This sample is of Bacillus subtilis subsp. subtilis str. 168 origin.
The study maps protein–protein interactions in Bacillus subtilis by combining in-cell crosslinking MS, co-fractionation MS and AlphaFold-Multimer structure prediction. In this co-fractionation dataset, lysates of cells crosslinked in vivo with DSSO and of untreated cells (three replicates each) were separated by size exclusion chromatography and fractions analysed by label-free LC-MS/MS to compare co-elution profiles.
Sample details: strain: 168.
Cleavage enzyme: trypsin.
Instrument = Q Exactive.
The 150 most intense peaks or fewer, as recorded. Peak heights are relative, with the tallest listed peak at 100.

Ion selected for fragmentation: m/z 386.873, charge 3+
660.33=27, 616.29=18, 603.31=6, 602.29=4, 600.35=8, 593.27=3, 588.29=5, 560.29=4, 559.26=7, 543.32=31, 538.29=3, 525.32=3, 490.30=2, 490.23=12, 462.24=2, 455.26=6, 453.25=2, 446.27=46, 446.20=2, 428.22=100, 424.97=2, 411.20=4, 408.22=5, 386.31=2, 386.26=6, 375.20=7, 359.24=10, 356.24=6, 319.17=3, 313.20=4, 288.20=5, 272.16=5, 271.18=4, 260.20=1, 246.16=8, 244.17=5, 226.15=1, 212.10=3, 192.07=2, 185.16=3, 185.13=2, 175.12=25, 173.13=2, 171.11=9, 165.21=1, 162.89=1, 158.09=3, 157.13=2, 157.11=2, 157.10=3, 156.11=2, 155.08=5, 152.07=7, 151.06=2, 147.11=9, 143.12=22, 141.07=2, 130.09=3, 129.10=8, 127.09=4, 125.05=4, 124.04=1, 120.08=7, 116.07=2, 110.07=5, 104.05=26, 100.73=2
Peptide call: RGVDMGPSAIR, 0.99
PTMs: none | Elemental formula: C47H83N17O15S | Organism: Bacillus subtilis | Precursor neutral mass: 1157.597 Da
Peaks accounted for:
  175.12 y1
  288.20 y2
  359.24 y3
  446.27 y4
  543.32 y5
  272.16 y5++
  600.35 y6
  313.20 b3
  428.22 b4
  559.26 b5
  616.29 b6
  157.11 y1-H2O
  158.09 y1-NH3
  271.18 y2-NH3
  525.32 y5-H2O
  411.20 b4-NH3
  588.29 a6
  127.09 int(GP-CO)
  129.10 int(GV-CO)
  155.08 int(GP)
  157.10 int(GV)
  157.13 int(AI-CO)
  185.13 int(AI)
  104.05 imm. M